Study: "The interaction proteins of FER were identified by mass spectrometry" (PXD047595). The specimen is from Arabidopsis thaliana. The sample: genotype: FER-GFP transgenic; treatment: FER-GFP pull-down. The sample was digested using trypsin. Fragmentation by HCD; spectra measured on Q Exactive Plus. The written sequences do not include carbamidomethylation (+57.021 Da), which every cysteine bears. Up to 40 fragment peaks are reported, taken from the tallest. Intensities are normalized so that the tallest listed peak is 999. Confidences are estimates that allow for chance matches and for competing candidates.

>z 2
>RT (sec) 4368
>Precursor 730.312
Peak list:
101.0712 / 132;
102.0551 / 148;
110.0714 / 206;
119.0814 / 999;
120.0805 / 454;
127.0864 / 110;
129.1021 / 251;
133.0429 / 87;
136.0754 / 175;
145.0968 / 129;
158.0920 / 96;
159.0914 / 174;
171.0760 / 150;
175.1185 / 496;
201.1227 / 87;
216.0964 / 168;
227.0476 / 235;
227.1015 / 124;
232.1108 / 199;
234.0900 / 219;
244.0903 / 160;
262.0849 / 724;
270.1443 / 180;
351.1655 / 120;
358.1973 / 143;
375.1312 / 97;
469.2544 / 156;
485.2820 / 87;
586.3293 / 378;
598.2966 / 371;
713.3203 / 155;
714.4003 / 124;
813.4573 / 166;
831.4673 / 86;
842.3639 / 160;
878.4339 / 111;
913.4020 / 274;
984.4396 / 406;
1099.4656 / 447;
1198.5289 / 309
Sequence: TCVDAAEDEFFR
Confidence: 99%
Alternative assignments: none found
Modifications: only the fixed ones; Formula: C62H90N16O23S; Calculated monoisotopic mass: 1458.6085 Da; Explained intensity: 49%; Cleavage: one end was not made by the enzyme
Assigned peaks: 102.0551 is imm E, 120.0805 is imm F, 133.0429 is imm C(cam), 158.0920 is y1-NH3, 175.1185 is y1, 234.0900 is a2, 262.0849 is b2, 375.1312 is CVD internal, 469.2544 is y3, 598.2966 is y4, 713.3203 is y5, 842.3639 is y6, 913.4020 is y7, 984.4396 is y8, 1099.4656 is y9, 1198.5289 is y10